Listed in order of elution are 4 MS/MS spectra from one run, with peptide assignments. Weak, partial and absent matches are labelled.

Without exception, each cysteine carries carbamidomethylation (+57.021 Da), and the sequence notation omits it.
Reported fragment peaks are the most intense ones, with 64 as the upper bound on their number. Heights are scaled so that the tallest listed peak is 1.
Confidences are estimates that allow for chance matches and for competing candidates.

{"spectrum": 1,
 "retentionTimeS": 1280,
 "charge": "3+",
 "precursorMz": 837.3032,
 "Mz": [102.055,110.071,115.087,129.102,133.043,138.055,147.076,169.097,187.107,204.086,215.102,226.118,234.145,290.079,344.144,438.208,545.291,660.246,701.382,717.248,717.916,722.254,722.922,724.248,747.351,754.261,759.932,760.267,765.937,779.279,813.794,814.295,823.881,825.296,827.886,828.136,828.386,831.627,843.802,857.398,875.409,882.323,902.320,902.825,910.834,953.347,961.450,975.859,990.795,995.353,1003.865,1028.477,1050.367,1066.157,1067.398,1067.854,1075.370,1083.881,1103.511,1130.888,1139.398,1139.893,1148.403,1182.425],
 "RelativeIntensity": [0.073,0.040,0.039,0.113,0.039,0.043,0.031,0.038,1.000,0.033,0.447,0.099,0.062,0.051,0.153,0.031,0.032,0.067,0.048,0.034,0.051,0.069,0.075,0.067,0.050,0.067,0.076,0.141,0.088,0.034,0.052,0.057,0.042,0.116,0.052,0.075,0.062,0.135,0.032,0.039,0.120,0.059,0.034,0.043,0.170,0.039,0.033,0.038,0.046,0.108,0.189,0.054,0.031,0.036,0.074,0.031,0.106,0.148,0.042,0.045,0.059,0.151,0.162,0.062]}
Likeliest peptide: DVECGEGHFCHDNQTCCRDN
Confidence in the match: 99%
Calculated monoisotopic mass: 2508.8900 Da
Intensity explained: 70%
Cleavages seen: 12 of 19
Fragment ions:
y5: 724.248
y6: 825.296
y7: 953.347
y8: 1067.398
y9: 1182.425
y10++: 660.246
y12++: 813.794
y13++: 882.323
y14++: 910.834
y16++: 1003.865
y17++: 1083.881
y17+++: 722.922
y18++: 1148.403
y18+++: 765.937
b2: 215.102
b3: 344.144
b12++: 722.254
b13++: 779.279
y8-NH3: 1050.367
y14-NH3++: 902.320
y16-NH3++: 995.353
y17-NH3++: 1075.370
y18-H2O++: 1139.398
y18-NH3++: 1139.893
a2: 187.107
p-NH3+++: 831.627
int(EC): 290.079
immonium E: 102.055
immonium H: 110.071
immonium C(cam): 133.043
y12++ 13C: 814.295
y14-NH3++ 13C: 902.825

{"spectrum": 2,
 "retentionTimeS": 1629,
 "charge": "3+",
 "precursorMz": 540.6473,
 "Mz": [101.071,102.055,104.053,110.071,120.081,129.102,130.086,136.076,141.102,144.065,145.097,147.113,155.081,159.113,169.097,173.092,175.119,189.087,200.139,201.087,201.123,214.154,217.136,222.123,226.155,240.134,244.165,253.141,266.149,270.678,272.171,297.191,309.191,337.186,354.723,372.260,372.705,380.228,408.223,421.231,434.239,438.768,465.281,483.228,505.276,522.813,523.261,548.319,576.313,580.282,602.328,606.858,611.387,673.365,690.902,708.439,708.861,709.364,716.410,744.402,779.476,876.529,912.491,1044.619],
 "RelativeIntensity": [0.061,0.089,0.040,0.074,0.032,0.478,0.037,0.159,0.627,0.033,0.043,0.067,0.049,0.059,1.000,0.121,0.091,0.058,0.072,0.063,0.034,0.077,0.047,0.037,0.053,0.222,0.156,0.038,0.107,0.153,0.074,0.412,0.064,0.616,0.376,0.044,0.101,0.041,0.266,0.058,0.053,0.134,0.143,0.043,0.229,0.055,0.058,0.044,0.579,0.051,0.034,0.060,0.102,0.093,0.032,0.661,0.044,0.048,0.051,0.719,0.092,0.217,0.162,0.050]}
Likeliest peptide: APAPAPAPAPAPAPAKPK
Confidence in the match: 80%
Next best: PAAPAPAPAPAPAPAKPK (prob. 15%)
The peaks leave doubt about the order of one residue pair.
Fragment ions (top candidate):
y1: 147.113
y2: 244.165
y3: 372.260
y5++: 270.678
y6: 611.387
y7: 708.439
y7++: 354.723
y8: 779.476
y9: 876.529
y9++: 438.768
y11: 1044.619
y11++: 522.813
y13++: 606.858
y15++: 690.902
b2: 169.097
b3: 240.134
b4: 337.186
b5: 408.223
b6: 505.276
b7: 576.313
b8: 673.365
b9: 744.402
b11: 912.491
y1-H2O: 129.102
y1-NH3: 130.086
y2-H2O: 226.155
b3-H2O: 222.123
a2: 141.102
a4: 309.191
a5: 380.228
a7: 548.319
a9: 716.410
int(AK): 200.139
int(PAP): 266.149
int(PAK): 297.191
int(PAPAP): 434.239
int(PAPAK): 465.281

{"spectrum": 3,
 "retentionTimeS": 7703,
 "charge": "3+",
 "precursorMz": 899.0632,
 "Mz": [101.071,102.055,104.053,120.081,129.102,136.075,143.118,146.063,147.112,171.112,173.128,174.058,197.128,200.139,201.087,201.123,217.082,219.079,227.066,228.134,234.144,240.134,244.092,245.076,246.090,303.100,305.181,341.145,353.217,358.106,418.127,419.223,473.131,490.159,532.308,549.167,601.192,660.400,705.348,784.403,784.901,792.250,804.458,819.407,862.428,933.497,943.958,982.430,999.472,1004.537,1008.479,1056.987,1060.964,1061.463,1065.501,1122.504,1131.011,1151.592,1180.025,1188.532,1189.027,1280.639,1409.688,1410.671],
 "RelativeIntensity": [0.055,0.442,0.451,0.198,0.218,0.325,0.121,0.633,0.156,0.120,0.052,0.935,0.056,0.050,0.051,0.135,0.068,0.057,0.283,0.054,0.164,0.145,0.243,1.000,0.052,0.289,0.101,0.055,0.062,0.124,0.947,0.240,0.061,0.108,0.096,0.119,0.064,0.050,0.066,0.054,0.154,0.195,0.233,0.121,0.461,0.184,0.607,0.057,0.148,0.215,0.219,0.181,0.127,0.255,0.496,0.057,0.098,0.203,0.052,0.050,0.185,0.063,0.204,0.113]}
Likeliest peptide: [Carbamyl]-M[Oxidation]EDMNEYSNIEEFAEGSKINASK
Confidence in the match: 60%
Next best: [Carbamyl]-MEDM[Oxidation]NEYSNIEEFAEGSKINASK (prob. 30%)
The fragments leave the site open.
Fragment ions (top candidate):
y1: 147.112
y2: 234.144
y3: 305.181
y4: 419.223
y5: 532.308
y6: 660.400
y8: 804.458
y9: 933.497
y10: 1004.537
y11: 1151.592
y12: 1280.639
y13: 1409.688
y13++: 705.348
y16++: 862.428
y17++: 943.958
y18++: 1008.479
y19++: 1065.501
y20++: 1131.011
y21++: 1188.532
y1-H2O: 129.102
y18-H2O++: 999.472
y19-NH3++: 1056.987
y20-NH3++: 1122.504
y21-NH3++: 1180.025
int(NI-CO): 200.139
int(AE): 201.087
int(ED-CO): 217.082
int(ED-H2O): 227.066
int(NI): 228.134
int(NE): 244.092
int(ED): 245.076
int(MN): 246.090
int(EDMN): 490.159
immonium E: 102.055
immonium M: 104.053
immonium F: 120.081
immonium Y: 136.075

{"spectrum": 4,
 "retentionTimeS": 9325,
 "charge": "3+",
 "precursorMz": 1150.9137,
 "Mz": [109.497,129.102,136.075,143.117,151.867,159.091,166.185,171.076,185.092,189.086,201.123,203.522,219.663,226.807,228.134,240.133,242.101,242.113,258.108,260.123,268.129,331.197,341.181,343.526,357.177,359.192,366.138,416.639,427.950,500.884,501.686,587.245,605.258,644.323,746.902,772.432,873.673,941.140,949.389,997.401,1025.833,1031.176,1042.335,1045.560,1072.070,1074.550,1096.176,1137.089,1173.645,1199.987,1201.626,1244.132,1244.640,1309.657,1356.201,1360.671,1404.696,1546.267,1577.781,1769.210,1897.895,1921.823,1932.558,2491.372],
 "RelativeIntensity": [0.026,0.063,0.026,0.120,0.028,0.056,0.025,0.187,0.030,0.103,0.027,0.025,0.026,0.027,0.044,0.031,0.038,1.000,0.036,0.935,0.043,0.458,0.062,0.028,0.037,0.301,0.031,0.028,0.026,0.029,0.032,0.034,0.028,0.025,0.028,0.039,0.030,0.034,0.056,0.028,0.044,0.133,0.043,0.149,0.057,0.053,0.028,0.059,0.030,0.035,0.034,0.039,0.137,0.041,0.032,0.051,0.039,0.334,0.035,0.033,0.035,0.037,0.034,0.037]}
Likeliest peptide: TSAVPSTSTMSQEPELLISGMEKPLPLRTDFS at M+1
Confidence in the match: 90%
Calculated monoisotopic mass: 3448.7106 Da
Intensity explained: 70%
Cleavages seen: 10 of 31
Fragment ions:
y9: 1045.560
y10: 1173.645
y14: 1577.781
y19++: 1072.070
y22++: 1244.132
y23++: 1309.657
y28++: 1546.267
b2: 189.086
b3: 260.123
b4: 359.192
b7: 644.323
b2-H2O: 171.076
b3-H2O: 242.113
b4-H2O: 341.181
b27-NH3++: 1404.696
a4: 331.197
int(PS): 185.092
int(IS): 201.123
int(QE): 258.108
int(PSTSTM): 605.258
y22++ 13C: 1244.640

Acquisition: The sample was obtained from Homo sapiens. Experimental condition: method: strong cation exchange fractionation; extract: strong cation exchange peptide fraction; fraction: SCX fraction 4. Peptides were fragmented with HCD.